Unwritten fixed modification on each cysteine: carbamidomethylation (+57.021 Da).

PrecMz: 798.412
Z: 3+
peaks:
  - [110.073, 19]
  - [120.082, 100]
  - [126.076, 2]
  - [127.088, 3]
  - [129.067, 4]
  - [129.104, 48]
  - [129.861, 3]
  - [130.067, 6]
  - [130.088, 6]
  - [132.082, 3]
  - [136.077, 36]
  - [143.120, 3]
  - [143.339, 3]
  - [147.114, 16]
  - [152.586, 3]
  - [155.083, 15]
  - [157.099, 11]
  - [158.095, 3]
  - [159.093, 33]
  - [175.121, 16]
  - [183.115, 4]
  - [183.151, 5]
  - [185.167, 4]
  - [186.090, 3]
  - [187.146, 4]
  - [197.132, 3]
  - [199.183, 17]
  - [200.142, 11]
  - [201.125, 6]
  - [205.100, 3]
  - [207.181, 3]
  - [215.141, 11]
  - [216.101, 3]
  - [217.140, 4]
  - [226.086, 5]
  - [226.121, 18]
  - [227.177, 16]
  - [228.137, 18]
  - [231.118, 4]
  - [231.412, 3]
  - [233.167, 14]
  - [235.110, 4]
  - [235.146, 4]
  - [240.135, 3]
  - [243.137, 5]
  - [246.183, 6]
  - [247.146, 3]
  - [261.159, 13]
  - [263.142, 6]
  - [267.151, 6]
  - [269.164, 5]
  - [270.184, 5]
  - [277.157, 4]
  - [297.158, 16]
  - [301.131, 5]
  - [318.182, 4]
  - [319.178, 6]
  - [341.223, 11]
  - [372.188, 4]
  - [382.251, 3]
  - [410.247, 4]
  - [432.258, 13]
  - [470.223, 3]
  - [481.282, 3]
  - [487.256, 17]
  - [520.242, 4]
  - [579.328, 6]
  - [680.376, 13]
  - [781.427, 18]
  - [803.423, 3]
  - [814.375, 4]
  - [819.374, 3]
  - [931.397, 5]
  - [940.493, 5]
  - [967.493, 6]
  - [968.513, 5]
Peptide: not identified

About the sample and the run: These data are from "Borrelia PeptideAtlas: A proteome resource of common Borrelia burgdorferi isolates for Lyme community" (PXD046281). Sample from Borreliella burgdorferi.